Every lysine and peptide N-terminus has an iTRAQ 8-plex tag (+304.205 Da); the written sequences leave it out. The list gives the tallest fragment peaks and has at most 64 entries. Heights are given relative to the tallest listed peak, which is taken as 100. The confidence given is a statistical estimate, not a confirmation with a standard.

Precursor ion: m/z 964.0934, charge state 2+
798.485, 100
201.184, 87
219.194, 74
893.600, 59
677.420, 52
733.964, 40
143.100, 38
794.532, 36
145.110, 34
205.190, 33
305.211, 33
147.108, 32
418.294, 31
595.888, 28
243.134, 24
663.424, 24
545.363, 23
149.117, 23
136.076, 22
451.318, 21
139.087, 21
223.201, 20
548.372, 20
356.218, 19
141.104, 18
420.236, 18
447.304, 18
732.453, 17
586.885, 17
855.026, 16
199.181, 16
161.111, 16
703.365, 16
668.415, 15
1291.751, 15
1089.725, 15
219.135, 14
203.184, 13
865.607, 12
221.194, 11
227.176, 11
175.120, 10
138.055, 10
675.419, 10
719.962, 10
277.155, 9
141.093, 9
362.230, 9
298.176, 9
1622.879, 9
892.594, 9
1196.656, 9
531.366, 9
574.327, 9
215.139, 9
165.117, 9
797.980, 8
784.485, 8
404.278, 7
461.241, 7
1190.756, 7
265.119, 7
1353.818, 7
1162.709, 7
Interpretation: GKVPVTYLELLS
Estimated probability: 99%
Not ruled out: none in contention
Monoisotopic mass: 1926.1651 Da; Error: +3.7 ppm; Matched intensity: 40%; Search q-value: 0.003
Peaks accounted for: 136.076 = imm(Y); 219.135 = y2; 298.176 = int(PVT); 305.211 = whole tag; 356.218 = int(LEL); 362.230 = b1; 461.241 = int(PVTY); 574.327 = int(PVTYL); 586.885 = b6-H2O++; 595.888 = b6++; 668.415 = b7-H2O++; 677.420 = b7++; 703.365 = int(PVTYLE); 733.964 = b8++; 794.532 = b2; 798.485 = b9++; 855.026 = b10++; 865.607 = a3; 893.600 = b3; 1089.725 = b5; 1190.756 = b6; 1353.818 = b7

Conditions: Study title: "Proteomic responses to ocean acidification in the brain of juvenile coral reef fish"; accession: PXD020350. The sample originates from Acanthochromis polyacanthus. The sample: material: whole brain; time: juvenile, 5 weeks old; extract: protein, tryptic peptides, SCX fractionated; mixed channels: control and elevated CO2 (short-term, long-term, inter-generational) for sensitive and tolerant parental phenotypes. Protease used: trypsin. What were the spectra measured on? Q Exactive HF.